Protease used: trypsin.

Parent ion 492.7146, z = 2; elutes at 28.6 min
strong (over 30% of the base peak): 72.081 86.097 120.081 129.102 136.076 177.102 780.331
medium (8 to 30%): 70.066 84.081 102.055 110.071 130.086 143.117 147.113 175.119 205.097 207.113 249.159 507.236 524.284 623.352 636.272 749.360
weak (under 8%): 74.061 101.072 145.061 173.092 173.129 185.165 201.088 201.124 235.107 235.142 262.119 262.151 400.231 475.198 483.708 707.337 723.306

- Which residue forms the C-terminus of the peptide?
  R = arginine.

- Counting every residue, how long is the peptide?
  9 residues.

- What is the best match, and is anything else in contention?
  GFGSENMSR
Estimated confidence: confident, 99%

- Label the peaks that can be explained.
  175.119 → y1
262.151 → y2
507.236 → y4
636.272 → y5
723.306 → y6
780.331 → y7
205.097 → b2
262.119 → b3
177.102 → a2
483.708 → precursor-H2O^2
145.061 → int. GS
102.055 → Imm-E
120.081 → Imm-F

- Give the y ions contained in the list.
  y1, y2, y4, y5, y6 and y7.